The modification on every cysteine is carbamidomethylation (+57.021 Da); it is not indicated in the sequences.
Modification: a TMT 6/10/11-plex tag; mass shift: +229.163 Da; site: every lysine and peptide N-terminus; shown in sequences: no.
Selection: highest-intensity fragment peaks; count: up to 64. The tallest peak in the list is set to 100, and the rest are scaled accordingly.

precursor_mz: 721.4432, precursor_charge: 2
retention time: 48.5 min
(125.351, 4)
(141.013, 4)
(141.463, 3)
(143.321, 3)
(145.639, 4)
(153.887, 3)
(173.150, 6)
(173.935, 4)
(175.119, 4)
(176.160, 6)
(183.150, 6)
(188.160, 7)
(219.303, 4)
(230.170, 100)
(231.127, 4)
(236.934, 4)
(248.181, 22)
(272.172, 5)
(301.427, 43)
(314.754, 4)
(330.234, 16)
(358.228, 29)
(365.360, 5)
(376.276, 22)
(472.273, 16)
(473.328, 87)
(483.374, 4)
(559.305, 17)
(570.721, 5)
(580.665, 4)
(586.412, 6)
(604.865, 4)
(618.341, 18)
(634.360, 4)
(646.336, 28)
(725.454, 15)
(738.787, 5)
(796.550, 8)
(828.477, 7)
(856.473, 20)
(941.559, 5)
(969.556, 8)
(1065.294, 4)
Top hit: QNSSPLLPK
Match probability: 0.99
Modified residues: only the fixed ones
Molecular formula: C59[13C]8H114N14[15N]2O18
Precursor mass error: +0.9 ppm
Explained intensity: 67%
Measured neutral mass: 1440.872 Da
Residues whose order the peaks leave open: P5-L6
Peak labels:
y1 376.276
y2 473.328
y3 586.412
y5 796.550
b1 358.228
b2 472.273
b3 559.305
b4 646.336
b6 856.473
b7 969.556
a1 330.234
a4 618.341
a6 828.477
a7 941.559
cleaved tag 230.170

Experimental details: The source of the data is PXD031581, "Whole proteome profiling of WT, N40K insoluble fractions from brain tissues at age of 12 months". organism=Mus musculus. Recorded for this sample: run type: fraction series; material: hippocampus; time: 12 months of age; extract: RIPA-insoluble fraction (8 M urea, 2% SDS); tmt mix: wild type and N40K transgenic; fraction: 15. Cleaved with trypsin. The instrument in this experiment was Q Exactive HF; ions were fragmented by HCD.